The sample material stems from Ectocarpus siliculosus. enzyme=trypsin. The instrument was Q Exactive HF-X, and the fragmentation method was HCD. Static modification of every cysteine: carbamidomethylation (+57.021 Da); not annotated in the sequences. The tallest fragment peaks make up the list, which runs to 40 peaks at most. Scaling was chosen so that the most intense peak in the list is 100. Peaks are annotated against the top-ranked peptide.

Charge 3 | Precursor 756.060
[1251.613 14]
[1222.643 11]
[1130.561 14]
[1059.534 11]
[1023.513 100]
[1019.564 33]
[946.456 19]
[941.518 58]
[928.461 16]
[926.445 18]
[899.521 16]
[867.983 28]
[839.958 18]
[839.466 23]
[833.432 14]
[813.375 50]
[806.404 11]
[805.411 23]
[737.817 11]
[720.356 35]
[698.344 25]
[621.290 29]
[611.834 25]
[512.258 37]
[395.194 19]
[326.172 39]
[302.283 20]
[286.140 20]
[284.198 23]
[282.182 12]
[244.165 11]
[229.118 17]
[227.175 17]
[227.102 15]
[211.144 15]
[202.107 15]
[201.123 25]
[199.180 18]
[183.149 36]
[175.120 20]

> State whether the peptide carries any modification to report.
No modifications to list.

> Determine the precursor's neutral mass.
Neutral mass = 3 × (m/z − 1.00728) = 2265.158 Da.

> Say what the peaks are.
175.120 y_1; 698.344 y_6; 813.375 y_7; 926.445 y_8; 1023.513 y_9; 512.258 y_9^2; 1251.613 y_11; 928.461 y_17^2; 282.182 b_3; 805.411 b_8; 1130.561 b_11; 326.172 PID internal; 395.194 APEP internal; 621.290 PEPPAE internal

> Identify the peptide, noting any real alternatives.
1. LAPEPPAEPIDIPIDFTSSTR (prob. 98%)

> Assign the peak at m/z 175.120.
That's y_1 at m/z 175.120, in other words the last residue (R), charge 1+.

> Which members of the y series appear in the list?
y1, y6, y7, y8, y9, y11 and y17.

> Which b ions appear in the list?
b3, b8 and b11.

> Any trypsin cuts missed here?
It has none.